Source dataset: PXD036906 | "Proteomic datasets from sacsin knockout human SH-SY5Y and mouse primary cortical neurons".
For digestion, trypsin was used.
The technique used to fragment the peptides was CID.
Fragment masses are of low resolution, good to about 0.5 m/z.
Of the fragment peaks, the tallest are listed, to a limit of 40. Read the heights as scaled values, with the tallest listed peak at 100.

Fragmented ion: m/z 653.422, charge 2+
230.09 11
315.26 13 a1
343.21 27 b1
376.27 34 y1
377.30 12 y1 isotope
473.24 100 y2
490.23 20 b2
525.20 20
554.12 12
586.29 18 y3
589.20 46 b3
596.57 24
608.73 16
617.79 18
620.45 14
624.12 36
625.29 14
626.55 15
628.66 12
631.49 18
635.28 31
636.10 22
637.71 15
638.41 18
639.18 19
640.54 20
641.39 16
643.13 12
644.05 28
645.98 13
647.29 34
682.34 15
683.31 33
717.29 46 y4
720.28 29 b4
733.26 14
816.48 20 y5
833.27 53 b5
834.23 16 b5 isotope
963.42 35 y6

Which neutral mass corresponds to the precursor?
Neutral mass = 2 × (m/z − 1.00728) = 1304.829 Da.

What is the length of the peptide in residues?
7 residues.

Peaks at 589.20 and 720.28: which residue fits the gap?
The residue matching the gap of 131.08 is methionine (M), residue mass 131.04.

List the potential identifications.
(tmt)-IFVMIPK(tmt)
Chance of being right: 0.99
Not ruled out: n/a